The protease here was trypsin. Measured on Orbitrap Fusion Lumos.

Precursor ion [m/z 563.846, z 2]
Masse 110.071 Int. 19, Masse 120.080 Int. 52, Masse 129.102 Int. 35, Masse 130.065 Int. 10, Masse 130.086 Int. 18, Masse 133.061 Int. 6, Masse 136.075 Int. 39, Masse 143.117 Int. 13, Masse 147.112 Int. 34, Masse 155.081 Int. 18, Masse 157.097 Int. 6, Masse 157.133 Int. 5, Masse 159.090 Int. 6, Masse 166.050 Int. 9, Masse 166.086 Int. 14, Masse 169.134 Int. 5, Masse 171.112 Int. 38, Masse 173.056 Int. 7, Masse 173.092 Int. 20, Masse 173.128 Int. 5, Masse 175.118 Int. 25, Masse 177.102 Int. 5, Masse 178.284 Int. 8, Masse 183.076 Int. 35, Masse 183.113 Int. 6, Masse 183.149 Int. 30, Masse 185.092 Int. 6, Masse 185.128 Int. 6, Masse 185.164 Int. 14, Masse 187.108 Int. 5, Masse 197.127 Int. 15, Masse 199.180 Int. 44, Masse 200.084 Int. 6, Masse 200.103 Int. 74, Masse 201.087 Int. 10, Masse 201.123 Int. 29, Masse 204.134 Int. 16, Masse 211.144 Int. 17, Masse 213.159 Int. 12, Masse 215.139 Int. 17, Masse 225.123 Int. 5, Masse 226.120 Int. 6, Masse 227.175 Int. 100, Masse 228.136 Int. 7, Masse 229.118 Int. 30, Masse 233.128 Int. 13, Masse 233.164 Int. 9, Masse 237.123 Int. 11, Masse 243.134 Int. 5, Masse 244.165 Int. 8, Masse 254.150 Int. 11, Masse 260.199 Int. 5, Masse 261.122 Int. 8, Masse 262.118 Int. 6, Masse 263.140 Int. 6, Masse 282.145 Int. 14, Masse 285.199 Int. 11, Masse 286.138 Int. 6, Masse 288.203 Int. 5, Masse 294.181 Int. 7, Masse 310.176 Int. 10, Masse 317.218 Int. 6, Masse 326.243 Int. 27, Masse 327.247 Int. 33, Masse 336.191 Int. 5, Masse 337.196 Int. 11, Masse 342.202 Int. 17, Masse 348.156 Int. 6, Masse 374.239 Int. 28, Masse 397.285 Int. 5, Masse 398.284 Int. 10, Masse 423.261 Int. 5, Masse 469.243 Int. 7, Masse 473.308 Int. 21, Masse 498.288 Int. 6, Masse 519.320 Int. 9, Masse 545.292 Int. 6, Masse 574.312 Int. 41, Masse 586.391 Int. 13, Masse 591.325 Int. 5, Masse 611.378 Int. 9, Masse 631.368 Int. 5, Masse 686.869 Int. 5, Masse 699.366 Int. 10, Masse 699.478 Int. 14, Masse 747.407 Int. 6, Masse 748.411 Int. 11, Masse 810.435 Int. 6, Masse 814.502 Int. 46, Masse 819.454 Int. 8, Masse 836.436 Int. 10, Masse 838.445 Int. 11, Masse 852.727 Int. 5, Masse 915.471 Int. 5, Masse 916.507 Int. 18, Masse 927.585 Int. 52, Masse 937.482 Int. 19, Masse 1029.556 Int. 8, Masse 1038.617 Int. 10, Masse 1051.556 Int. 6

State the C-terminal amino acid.
K = lysine.

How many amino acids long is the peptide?
Residues: 11.

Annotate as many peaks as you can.
y1: 147.11
y2: 204.13
y3: 317.22
y4: 374.24
y5: 473.31
y6: 586.39
y7: 699.48
y8: 814.50
y9: 927.59
b2: 200.10
y1-H2O: 129.10
y1-NH3: 130.09
y2-NH3: 187.11
y10-NH3: 1038.62
y10-H2O++: 519.32
b2-NH3: 183.08
int. GLG: 228.14
int. LLV: 326.24
int. IDL: 342.20

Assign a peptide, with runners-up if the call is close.
AQIDLLVGLGK, 99%

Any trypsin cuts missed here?
Missed cleavages: none.

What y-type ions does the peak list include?
y1, y2, y3, y4, y5, y6, y7, y8 and y9.

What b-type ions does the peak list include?
b2.